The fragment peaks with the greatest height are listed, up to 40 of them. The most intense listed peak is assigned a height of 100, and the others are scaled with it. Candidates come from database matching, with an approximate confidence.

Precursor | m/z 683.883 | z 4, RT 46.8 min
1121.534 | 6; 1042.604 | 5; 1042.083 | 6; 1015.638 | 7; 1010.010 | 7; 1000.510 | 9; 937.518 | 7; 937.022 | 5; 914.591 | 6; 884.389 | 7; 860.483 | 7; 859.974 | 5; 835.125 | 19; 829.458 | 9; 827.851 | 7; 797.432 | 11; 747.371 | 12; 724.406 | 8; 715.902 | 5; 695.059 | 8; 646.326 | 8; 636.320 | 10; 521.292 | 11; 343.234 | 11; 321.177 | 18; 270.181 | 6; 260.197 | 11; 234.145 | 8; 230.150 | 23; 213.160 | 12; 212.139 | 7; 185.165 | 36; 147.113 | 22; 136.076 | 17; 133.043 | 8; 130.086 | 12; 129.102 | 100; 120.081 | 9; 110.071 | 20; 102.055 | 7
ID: TKLGYSPLHQAAQQGHTDIVTLLLK, probability 0.90
Mods: none
Theoretical neutral mass: 2731.5021 Da
Intensity explained: 69%
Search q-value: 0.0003
Organism: Homo sapiens
Residues whose order the peaks leave open: T1-K2, G4-S6, P7-L8, H9-H16, D18-L23
Peak labels:
| m/z | ion |
|---|---|
| 110.071 | H immonium |
| 129.102 | y1-18 |
| 130.086 | y1-17 |
| 136.076 | Y immonium |
| 147.113 | y1 |
| 185.165 | internal IV-28 |
| 212.139 | b2-18 |
| 213.160 | internal IV |
| 230.150 | b2 |
| 260.197 | y2 |
| 343.234 | b3 |
| 695.059 | y19(3+) |
| 797.432 | y22(3+) |
| 835.125 | y23(3+) |
| 859.974 | y16-17(2+) |
| 860.483 | b8 |
| 914.591 | y8 |
| 937.022 | y17(2+) |
| 937.518 | y17(2+) isotope |
| 1015.638 | y9 |
| 1042.083 | y19(2+) |

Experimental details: The sample was obtained from Homo sapiens. Experimental condition: material: right atrium biopsy; clinical group: mitral valve regurgitation; fraction: 6. Proteolysis was carried out with trypsin. Peptides were fragmented with HCD and the spectra were recorded on Q Exactive.